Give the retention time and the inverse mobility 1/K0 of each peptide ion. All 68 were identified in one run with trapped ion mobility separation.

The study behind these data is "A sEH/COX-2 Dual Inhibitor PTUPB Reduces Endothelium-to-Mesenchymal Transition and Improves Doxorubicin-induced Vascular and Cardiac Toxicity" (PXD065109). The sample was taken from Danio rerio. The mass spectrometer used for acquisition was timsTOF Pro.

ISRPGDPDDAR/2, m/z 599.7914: 19.9 min, 1/K0 0.876
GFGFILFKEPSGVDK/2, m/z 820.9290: 69.7 min, 1/K0 1.082
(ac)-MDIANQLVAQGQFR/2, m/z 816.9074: 65.2 min, 1/K0 1.096
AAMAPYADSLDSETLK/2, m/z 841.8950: 64.9 min, 1/K0 1.055
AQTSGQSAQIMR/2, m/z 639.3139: 22.7 min, 1/K0 0.911
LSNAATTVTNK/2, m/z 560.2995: 21.4 min, 1/K0 0.832
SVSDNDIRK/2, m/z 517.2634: 17.8 min, 1/K0 0.797
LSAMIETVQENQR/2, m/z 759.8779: 61.6 min, 1/K0 0.981
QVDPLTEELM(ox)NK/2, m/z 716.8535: 63.3 min, 1/K0 0.973
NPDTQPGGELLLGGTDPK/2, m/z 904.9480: 64.5 min, 1/K0 1.072
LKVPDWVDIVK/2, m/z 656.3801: 69.5 min, 1/K0 0.939
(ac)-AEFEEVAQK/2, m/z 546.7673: 44.2 min, 1/K0 0.834
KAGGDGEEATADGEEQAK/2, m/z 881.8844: 17.8 min, 1/K0 0.997
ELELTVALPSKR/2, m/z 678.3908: 68.0 min, 1/K0 0.988
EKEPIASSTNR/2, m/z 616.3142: 18.3 min, 1/K0 0.865
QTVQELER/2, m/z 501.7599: 23.4 min, 1/K0 0.836
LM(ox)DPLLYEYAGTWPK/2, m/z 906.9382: 67.6 min, 1/K0 1.072
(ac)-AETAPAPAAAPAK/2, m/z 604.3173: 29.9 min, 1/K0 0.925
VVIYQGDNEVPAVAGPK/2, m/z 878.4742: 60.6 min, 1/K0 1.040
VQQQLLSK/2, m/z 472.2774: 24.2 min, 1/K0 0.816
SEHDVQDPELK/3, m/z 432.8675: 22.4 min, 1/K0 0.724
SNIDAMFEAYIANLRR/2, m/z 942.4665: 69.3 min, 1/K0 1.158
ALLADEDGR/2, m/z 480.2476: 25.5 min, 1/K0 0.806
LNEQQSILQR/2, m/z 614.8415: 58.5 min, 1/K0 0.889
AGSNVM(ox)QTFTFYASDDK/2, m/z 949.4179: 63.7 min, 1/K0 1.091
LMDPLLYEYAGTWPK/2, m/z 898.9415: 68.0 min, 1/K0 1.076
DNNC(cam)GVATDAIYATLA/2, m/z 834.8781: 54.4 min, 1/K0 1.060
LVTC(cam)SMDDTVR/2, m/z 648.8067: 58.0 min, 1/K0 0.902
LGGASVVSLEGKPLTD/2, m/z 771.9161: 66.9 min, 1/K0 0.995
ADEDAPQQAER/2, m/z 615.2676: 17.9 min, 1/K0 0.861
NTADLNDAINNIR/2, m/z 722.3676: 59.5 min, 1/K0 0.945
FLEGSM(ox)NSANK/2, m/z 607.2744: 22.2 min, 1/K0 0.866
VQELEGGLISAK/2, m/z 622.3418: 64.1 min, 1/K0 0.903
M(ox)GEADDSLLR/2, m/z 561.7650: 58.6 min, 1/K0 0.844
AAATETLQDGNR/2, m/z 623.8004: 21.4 min, 1/K0 0.883
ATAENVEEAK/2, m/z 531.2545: 18.7 min, 1/K0 0.843
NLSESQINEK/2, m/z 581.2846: 22.8 min, 1/K0 0.856
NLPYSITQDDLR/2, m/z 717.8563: 66.9 min, 1/K0 0.965
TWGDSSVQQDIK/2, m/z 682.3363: 58.3 min, 1/K0 0.918
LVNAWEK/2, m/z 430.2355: 28.2 min, 1/K0 0.766
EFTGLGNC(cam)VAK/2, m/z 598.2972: 60.2 min, 1/K0 0.884
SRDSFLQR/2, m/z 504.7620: 24.5 min, 1/K0 0.815
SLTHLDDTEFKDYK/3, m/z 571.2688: 69.7 min, 1/K0 0.827
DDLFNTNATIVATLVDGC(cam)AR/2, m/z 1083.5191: 67.5 min, 1/K0 1.193
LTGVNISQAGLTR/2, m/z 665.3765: 63.4 min, 1/K0 0.927
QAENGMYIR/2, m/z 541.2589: 26.2 min, 1/K0 0.832
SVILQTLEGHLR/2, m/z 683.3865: 69.8 min, 1/K0 0.988
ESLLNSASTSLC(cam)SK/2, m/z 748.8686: 61.3 min, 1/K0 0.989
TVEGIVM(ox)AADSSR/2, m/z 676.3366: 59.0 min, 1/K0 0.919
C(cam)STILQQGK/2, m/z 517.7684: 23.7 min, 1/K0 0.821
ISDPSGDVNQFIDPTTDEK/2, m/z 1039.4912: 59.5 min, 1/K0 1.126
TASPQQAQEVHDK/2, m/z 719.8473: 18.2 min, 1/K0 0.962
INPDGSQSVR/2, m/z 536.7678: 20.3 min, 1/K0 0.805
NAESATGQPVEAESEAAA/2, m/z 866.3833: 30.5 min, 1/K0 1.023
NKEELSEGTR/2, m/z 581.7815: 17.6 min, 1/K0 0.869
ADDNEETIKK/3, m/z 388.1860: 16.5 min, 1/K0 0.682
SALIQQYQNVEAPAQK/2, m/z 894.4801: 58.3 min, 1/K0 1.070
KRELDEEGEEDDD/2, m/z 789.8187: 19.0 min, 1/K0 0.938
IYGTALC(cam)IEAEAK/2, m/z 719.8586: 66.9 min, 1/K0 0.999
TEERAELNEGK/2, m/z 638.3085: 18.6 min, 1/K0 0.906
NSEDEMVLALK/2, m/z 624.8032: 67.0 min, 1/K0 0.892
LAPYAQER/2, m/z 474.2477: 22.9 min, 1/K0 0.788
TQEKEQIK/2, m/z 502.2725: 2.0 min, 1/K0 0.807
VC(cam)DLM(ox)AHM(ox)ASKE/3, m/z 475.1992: 20.2 min, 1/K0 0.718
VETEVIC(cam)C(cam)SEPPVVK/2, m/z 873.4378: 59.0 min, 1/K0 1.043
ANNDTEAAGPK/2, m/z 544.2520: 12.1 min, 1/K0 0.814
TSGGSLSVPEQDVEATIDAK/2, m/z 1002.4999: 60.1 min, 1/K0 1.126
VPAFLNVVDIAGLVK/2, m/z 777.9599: 68.6 min, 1/K0 1.089